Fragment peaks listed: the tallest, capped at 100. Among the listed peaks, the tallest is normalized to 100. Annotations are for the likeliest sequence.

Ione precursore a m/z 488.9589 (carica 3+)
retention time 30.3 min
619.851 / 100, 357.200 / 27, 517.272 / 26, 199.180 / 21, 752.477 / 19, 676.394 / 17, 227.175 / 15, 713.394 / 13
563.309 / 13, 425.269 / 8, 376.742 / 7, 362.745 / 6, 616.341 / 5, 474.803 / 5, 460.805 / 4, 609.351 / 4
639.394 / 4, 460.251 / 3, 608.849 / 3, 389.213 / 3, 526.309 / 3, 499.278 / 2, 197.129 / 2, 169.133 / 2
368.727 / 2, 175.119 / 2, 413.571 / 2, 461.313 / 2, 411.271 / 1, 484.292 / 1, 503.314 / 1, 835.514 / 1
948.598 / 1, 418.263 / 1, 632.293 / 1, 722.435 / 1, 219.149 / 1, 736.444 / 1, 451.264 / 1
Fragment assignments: 175.12: y1 +R, 389.21: y3 +VD, 460.25: y4 +A, 517.27: y5 +G, 616.34: y6 +V, 713.39: y7 +P, 357.20: y7 2+, 499.28: y10 2+ +RGA, 563.31: y11 2+ +Q, 619.85: y12 2+ +L, 413.57: y12 3+, 676.39: y13 2+ +L, 451.26: y13 3+, 227.18: b2 +LL, 752.48: b7, 376.74: b7 2+, 425.27: b8 2+ +P, 948.60: b9 +V, 474.80: b9 2+, 503.31: b10 2+ +G, 199.18: a2, 169.13: internal-PV-CO, 197.13: internal-PV
Candidates:
1. LLLQRGAPVGAVDR [almost certain, 99%]
Modifications: none; Calculated monoisotopic mass: 1463.8572 Da; Precursor neutral mass: 1463.855 Da; Order not shown by the fragments: R5-A7, V12-D13

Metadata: Sample conditions: run type: standard. Fragmentation mode: HCD. Source: synthetic peptides.